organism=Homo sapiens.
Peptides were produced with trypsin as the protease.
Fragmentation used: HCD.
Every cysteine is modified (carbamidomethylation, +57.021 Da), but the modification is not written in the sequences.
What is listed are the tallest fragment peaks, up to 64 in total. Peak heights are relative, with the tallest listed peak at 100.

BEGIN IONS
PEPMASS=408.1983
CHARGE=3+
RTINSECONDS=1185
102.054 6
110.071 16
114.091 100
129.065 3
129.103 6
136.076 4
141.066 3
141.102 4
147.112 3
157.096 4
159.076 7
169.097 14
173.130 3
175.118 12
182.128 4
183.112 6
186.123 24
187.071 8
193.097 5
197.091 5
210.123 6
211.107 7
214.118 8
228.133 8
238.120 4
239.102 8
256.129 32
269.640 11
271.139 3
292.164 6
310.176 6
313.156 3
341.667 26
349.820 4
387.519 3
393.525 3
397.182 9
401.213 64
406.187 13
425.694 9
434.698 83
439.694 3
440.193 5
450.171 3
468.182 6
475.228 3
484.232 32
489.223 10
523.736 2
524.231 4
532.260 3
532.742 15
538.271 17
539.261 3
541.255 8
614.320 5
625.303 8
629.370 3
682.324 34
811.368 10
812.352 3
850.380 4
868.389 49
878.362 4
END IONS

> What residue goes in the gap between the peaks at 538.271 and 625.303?
The residue mass of serine (S) is 87.032, which matches the gap of 87.032.

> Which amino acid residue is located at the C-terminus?
Residue: arginine (R).

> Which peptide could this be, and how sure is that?
(ac)-VNVGEGSHPER (high)

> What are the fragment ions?
- 114.091: a1
- 434.698: y8++
- 401.213: y3
- 868.389: y8
- 682.324: y6
- 484.232: y9++
- 256.129: b2
- 341.667: y6++
- 186.123: internal NV-CO
- 538.271: y4
- 110.071: immonium H
- 532.742: y10-NH3++
- 406.187: y7++
- 175.118: y1
- 269.640: y4++
- 811.368: y7
- 397.182: y7-H2O++
- 425.694: y8-H2O++
- 541.255: b5
- 625.303: y5
- 187.071: internal GE
- 239.102: b2-NH3
- 214.118: internal NV
- 228.133: a2
- 159.076: internal GE-CO
- 102.054: immonium E
- 129.103: internal VG-CO
- 157.096: internal VG
- 524.231: b5-NH3
- 850.380: y8-H2O
- 238.120: b2-H2O
- 313.156: y5++
- 475.228: y9-H2O++
- 271.139: internal NVG

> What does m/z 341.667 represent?
The peak at m/z 341.667 is y6++: the last 6 residues (GSHPER), charge 2+.

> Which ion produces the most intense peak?
It is a1 at m/z 114.091: the first residue (V), charge 1+, minus CO.